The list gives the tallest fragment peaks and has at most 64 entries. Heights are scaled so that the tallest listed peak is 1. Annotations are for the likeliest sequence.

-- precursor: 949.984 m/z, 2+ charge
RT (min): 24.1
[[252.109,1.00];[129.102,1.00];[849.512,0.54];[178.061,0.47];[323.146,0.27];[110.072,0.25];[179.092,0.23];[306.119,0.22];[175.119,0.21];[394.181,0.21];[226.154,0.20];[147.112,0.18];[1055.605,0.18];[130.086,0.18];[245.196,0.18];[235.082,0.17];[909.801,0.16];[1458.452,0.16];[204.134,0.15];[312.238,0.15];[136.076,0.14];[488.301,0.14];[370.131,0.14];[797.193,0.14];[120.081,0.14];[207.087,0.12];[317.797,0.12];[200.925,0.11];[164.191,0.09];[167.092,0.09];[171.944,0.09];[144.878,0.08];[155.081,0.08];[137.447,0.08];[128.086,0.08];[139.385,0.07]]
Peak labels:
immonium H	110.072
immonium F	120.081
y1-H2O	129.102
y1-NH3	130.086
y1	147.112
y2	204.134
b2	252.109
b3	323.146
b4	394.181
y10	1055.605
Peptide call: [+57.0215]-GHAAFTSDPKPTIEVSGK [0.25]; alternatively GH[+57.0215]AAFTSDPKPTIEVSGK [0.15]; alternatively other [0.60]
Too few site-determining ions to place the modification firmly.

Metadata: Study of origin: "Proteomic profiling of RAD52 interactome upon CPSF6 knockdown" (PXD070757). The sample under study is from Homo sapiens. Experimental condition: strain: HEK293T; material: cells; treatment: RAD52-FLAG bait; extract: anti-FLAG immunoprecipitation. The proteins had been digested by trypsin. How were the spectra acquired? On Q Exactive, using HCD.